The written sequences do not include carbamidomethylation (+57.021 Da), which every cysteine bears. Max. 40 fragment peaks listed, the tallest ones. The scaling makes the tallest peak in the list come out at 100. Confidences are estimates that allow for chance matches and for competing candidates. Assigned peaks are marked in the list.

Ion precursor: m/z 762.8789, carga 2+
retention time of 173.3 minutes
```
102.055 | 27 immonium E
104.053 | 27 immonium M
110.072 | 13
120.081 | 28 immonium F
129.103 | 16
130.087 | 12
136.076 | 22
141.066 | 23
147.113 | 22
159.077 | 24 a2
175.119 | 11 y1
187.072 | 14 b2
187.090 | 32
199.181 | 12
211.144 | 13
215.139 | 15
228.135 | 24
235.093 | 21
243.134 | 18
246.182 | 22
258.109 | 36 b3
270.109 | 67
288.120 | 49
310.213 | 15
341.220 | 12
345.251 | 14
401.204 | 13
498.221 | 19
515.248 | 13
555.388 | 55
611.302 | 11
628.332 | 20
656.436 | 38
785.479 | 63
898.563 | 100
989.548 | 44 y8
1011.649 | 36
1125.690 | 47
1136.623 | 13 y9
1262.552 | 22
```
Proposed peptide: DAAMFPIQVEFTR, probable
Modifications: none; Bond coverage: 5 of 12; Order taken from the database: D1-A2, P6-T12
Probably co-isolated: ASELNLLETPLVVK, charge 2, m/z 763.45; its peaks: 147.113: y1, 246.182: y2, 288.120: b3, 345.251: y3, 401.204: b4, 515.248: b5, 555.388: y5, 628.332: b6, 656.436: y6, 785.479: y7, 898.563: y8, 1011.649: y9, 1125.690: y10

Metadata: Sample details: organism: Gallus gallus; fraction: high-pH fraction 7. The proteins had been digested by trypsin. Fragment spectra were generated by HCD and measured on Q Exactive.